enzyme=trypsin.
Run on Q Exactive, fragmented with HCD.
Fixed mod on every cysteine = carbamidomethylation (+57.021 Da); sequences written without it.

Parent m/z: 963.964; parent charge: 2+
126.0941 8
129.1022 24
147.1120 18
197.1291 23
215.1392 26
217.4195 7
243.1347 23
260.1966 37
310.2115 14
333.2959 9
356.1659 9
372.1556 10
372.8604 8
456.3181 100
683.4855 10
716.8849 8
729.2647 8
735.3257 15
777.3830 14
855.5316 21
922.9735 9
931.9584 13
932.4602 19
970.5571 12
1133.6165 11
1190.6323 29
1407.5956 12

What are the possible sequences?
ELMSEM[Oxidation]GYDGDKVPVIK
How sure: highly likely
Runners-up: ELM[Oxidation]SEMGYDGDKVPVIK (less likely)
The peaks do not settle the modification site.

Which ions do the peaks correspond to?
m/z 129.1022: y(1)-H2O
m/z 147.1120: y(1)
m/z 197.1291: VP internal
m/z 215.1392: a(2)
m/z 243.1347: b(2)
m/z 260.1966: y(2)
m/z 310.2115: PVI internal
m/z 356.1659: b(3)-H2O
m/z 456.3181: y(4)
m/z 683.4855: y(6)
m/z 777.3830: y(14)^2+
m/z 855.5316: y(8)
m/z 931.9584: prec-CH4SO^2+
m/z 932.4602: prec-CH4SO^2+ M+1
m/z 970.5571: y(9)
m/z 1133.6165: y(10)
m/z 1190.6323: y(11)

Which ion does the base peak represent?
The ion y(4) accounts for m/z 456.3181: the last 4 residues (PVIK), charge 1+.